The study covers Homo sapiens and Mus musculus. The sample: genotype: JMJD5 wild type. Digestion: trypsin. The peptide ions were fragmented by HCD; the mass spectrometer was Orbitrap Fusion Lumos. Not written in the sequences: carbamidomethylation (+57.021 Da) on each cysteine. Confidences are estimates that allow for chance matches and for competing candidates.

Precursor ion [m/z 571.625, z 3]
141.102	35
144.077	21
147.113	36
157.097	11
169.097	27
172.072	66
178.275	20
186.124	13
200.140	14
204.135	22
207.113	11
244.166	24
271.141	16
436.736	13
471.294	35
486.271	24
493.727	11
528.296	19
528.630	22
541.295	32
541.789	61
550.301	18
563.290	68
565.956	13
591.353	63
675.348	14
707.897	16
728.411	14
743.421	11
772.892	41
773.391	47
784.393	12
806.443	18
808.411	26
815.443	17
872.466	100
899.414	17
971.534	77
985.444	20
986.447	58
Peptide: PASSAEINHSFTPGLGK, probability 90%
Modified residues: none
Chemical formula: C75H117N21O25
Theoretical neutral mass: 1711.8529 Da
Matched intensity: 27%
Backbone bonds with an ion: 6 of 16
From protein: Uncharacterized protein KIAA1671 (KIAA1671, Q9BY89)
Location: 1262-1278
Protein's organism: Homo sapiens
Interpreted peaks:
141.102: a2
147.113: y1
169.097: b2
186.124: y2-H2O
204.135: y2
471.294: y5
565.956: prec-NH3³⁺
772.892: y15²⁺
773.391: y15²⁺ 13C
806.443: y8
808.411: y16²⁺